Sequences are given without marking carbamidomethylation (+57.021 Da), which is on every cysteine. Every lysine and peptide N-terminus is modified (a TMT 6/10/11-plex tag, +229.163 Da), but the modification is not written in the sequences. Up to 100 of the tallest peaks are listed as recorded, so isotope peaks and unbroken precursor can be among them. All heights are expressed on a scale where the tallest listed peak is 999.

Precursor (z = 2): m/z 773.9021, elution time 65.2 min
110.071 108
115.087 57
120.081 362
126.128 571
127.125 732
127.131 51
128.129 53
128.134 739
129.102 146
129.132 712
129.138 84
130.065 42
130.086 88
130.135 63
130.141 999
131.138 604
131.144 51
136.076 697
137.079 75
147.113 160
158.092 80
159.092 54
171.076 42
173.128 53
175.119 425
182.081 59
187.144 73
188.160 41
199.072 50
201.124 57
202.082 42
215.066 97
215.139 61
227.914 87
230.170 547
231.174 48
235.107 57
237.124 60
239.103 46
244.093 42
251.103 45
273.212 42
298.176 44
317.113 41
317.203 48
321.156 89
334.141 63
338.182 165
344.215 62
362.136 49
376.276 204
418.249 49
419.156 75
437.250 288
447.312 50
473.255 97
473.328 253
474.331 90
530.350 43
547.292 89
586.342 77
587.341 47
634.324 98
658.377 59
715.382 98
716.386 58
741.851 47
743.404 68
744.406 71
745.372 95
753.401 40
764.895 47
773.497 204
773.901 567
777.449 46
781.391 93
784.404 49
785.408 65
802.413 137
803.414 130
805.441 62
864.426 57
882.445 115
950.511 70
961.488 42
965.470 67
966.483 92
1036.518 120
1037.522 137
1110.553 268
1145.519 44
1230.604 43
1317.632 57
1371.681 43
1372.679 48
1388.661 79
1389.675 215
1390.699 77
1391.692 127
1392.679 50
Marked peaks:
* 175.119 = y1 +R
* 338.182 = y2 +Y
* 437.250 = y3 +V
* 1230.604 = y10
* 317.203 = b1 +S
* 418.249 = b2 +T
* 547.292 = b3 +E
* 634.324 = b4 +S
* 781.391 = b5 +F
* 882.445 = b6 +T
* 1110.553 = b8 +LD
* 1372.679 = b10 +VY
* 158.092 = y1-NH3
* 321.156 = y2-NH3
* 864.426 = b6-H2O
* 753.401 = a5
* 764.895 = p-H2O²⁺
* 773.901 = p²⁺
* 120.081 = F immonium
* 136.076 = Y immonium
* 230.170 = cleaved tag
* 126.128 = reporter ion
* 127.125 = reporter ion
* 127.131 = reporter ion
* 128.129 = reporter ion
* 128.134 = reporter ion
* 129.132 = reporter ion
* 129.138 = reporter ion
* 130.135 = reporter ion
* 130.141 = reporter ion
* 131.138 = reporter ion
* 131.144 = reporter ion
* 137.079 = Y immonium isotope
* 231.174 = cleaved tag isotope
Proposed peptide: STESFTLDVYR
Est. probability: 99%
Modifications: only the fixed ones; Chemical formula: C66[13C]4H108N15[15N]O23; Calculated monoisotopic mass: 1545.7878 Da; Precursor mass error: +1.2 ppm; Species: Homo sapiens; Stretches of unproven order: L7-D8

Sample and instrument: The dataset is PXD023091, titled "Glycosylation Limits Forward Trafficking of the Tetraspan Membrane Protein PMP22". Sample from Homo sapiens. Sample conditions: strain: HEK293; material: cell lysate; treatment: anti-myc co-immunoprecipitation (PMP22 bait); extract: anti-myc immunoprecipitate; method: TMT 6-plex, MudPIT LC-MS/MS. Digest: trypsin. Method used for fragmentation: HCD.